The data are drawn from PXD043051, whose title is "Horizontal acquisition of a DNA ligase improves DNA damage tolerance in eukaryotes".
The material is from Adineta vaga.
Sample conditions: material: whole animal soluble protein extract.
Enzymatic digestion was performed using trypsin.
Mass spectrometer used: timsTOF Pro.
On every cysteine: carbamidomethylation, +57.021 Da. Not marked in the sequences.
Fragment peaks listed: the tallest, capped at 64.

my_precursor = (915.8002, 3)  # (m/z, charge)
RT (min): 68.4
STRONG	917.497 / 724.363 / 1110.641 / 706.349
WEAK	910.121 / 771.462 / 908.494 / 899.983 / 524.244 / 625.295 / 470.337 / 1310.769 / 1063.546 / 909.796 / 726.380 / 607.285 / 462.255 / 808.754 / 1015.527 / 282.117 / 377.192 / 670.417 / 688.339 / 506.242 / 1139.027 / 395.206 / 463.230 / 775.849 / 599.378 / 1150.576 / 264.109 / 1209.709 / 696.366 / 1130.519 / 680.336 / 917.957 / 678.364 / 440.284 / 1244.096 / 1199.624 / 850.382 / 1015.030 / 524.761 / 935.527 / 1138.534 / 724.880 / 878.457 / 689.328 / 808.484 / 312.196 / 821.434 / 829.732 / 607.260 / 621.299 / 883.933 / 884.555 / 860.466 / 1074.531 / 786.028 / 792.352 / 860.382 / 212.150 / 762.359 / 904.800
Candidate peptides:
- QVAFHEAGHAVCGWFLQHAEPILK (90%)
Mass error: +5.2 ppm
Cleavages seen: 7 of 23
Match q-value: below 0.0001
Measured neutral mass: 2744.379 Da
Order taken from the database: Q1-F4, H5-A10, V11-W14, F15-L16, Q17-H18, P21-K24
Peak labels:
* 470.337 = y4
* 524.761 = b10++
* 599.378 = y5
* 670.417 = y6
* 775.849 = b14++
* 909.796 = prec-H2O+++
* 910.121 = prec-NH3+++
* 935.527 = y8
* 1130.519 = b11-NH3
* 1138.534 = b20++
* 1139.027 = b20++ M+1
* 1150.576 = y20++